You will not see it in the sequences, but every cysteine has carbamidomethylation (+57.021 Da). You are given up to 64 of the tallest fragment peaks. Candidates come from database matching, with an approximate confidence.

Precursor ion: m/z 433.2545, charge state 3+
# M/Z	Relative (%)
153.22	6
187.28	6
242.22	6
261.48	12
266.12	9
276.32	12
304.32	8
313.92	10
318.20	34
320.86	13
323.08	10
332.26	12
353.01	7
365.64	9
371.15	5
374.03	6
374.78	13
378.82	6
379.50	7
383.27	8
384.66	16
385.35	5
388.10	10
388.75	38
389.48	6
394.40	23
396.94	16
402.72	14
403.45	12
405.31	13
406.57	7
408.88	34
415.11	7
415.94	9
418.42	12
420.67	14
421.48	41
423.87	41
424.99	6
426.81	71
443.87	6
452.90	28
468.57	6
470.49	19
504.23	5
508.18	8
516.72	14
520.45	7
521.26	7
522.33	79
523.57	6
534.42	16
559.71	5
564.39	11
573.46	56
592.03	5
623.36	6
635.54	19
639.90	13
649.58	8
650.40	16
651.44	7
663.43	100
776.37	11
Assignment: R[+6.0201]LEEELQQLK[+6.0201]
Probability: 99%
Also possible: nothing close
Calculated monoisotopic mass: 1296.7440 Da
Intensity explained: 45%
Backbone bonds with an ion: 8 of 9
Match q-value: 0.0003
Protein: Cytoskeleton-associated protein 4 (Ckap4, Q8BMK4)
Location: 352-361
Taxon: Mus musculus
Residues the ladder does not order: R1-L2
Peak annotations:
153.22 → y1
276.32 → b2
318.20 → y5++
332.26 → b5++
388.75 → b6++
394.40 → y3
405.31 → b3
452.90 → b7++
516.72 → b8++
522.33 → y4
534.42 → b4
564.39 → b9-H2O++
573.46 → b9++
635.54 → y5
663.43 → b5
776.37 → b6

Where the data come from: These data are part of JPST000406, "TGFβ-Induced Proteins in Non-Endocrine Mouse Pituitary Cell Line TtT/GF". Taxonomy: Mus musculus. Conditions of this sample: strain: TtT/GF; material: cultured cells; silac mix: vehicle (light) and SB431542 TGFβ receptor I inhibitor (heavy); fraction: fraction 4. The peptides result from digestion with trypsin. Acquired on LTQ Orbitrap. Expect fragment mass errors of up to 0.5 m/z.